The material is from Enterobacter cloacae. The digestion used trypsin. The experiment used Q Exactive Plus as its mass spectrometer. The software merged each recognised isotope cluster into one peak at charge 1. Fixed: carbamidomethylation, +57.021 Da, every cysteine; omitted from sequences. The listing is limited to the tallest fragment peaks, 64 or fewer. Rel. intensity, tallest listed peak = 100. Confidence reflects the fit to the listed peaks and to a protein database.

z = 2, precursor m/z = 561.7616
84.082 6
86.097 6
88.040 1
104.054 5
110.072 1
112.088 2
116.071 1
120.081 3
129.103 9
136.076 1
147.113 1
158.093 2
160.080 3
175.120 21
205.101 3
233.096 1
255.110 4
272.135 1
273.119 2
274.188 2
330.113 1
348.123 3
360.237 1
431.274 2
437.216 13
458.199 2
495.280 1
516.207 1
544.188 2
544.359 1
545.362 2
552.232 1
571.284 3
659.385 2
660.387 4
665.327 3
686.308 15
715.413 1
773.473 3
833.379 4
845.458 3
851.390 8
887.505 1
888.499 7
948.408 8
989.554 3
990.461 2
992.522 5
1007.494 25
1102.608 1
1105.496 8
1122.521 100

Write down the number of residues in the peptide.
A total of 9 residues.

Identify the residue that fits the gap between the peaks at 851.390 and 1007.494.
Difference 156.104, in line with arginine (R) (residue mass 156.101).

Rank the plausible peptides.
DRGEIDFDR [very high]

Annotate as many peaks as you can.
175.120 [y1], 437.216 [y3], 665.327 [y5], 851.390 [y7], 1007.494 [y8], 272.135 [b2], 458.199 [b4], 571.284 [b5], 686.308 [b6], 833.379 [b7], 948.408 [b8], 158.093 [y1-NH3], 273.119 [y2-NH3], 990.461 [y8-NH3], 255.110 [b2-NH3], 88.040 [a1], 1122.521 [precursor], 86.097 [immonium L/I], 112.088 [immonium R-NH3], 120.081 [immonium F]

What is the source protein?
GTPase (WP5S18C02_07090, A0A6S5JHX1), residues 85 to 93; number of other genes with the same peptide: 3.

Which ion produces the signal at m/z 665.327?
m/z 665.327 is assigned as y5, that is, the last 5 residues (IDFDR), charge 1+.